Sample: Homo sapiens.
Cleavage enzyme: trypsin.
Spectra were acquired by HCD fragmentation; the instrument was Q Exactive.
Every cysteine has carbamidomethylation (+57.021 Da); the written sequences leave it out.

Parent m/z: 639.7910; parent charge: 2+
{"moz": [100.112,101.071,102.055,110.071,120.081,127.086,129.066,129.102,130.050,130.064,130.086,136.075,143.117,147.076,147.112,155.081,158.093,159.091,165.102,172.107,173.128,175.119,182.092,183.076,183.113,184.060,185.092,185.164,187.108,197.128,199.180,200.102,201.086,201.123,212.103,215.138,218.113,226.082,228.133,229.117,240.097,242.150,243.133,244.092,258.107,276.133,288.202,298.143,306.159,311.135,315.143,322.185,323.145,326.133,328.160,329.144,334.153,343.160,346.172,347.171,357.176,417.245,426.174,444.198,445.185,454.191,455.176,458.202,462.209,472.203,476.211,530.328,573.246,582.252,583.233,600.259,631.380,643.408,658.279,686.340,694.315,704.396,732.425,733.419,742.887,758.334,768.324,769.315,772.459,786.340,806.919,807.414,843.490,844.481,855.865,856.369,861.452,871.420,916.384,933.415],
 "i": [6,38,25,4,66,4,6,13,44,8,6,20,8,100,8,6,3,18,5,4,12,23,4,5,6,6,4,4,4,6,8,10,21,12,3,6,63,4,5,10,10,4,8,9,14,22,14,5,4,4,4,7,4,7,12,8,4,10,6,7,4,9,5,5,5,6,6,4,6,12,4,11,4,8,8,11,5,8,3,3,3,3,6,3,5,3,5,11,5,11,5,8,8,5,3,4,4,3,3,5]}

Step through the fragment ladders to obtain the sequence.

The uncharged mass of the precursor at m/z 639.7910 (2+) is 1277.567 Da.

The y ladder begins at 19.018 (water plus a proton) and is read from the C-terminus:
y1 147.076: +128.058 = Q
y2 218.113: +71.037 = A
y3 346.172: +128.059 = Q
From the final y ion to the full peptide (MH+): 932.40 = an unresolved gap

b ladder from the N-terminus, baseline proton = 1.007:
b2 244.092: +243.085 = a gap that fits D + Q, or E + N, or G + W (order open)
b3 343.160: +99.068 = V
b4 472.203: +129.043 = E
b5 600.259: +128.056 = Q
b6 786.340: +186.081 = W
b7 933.415: +147.075 = F
Whole peptide (MH+, less water) minus the last b ion: 327.15 = an unresolved gap

Result: {243.085}VEQWFQAQ, incomplete where a mass is shown.

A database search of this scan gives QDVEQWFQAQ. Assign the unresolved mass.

243.085 = QD (calculated 243.086)
Whole peptide: calculated 1277.568 Da, measured 1277.567.

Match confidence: 99%
Marked peaks:
mz,ion
147.076,y1
218.113,y2
346.172,y3
244.092,b2
343.160,b3
472.203,b4
600.259,b5
786.340,b6
933.415,b7
129.066,y1-H2O
130.050,y1-NH3
200.102,y2-H2O
201.086,y2-NH3
328.160,y3-H2O
329.144,y3-NH3
476.211,y4-NH3
226.082,b2-H2O
326.133,b3-NH3
454.191,b4-H2O
455.176,b4-NH3
582.252,b5-H2O
583.233,b5-NH3
768.324,b6-H2O
769.315,b6-NH3
916.384,b7-NH3
101.071,a1
201.123,internal-VE-CO
229.117,internal-VE
240.097,internal-EQ-H2O
258.107,internal-EQ
276.133,internal-FQ
306.159,internal-WF-CO
315.143,internal-QW
334.153,internal-WF
347.171,internal-FQA
357.176,internal-VEQ
462.209,internal-QWF
102.055,immonium E
120.081,immonium F
159.091,immonium W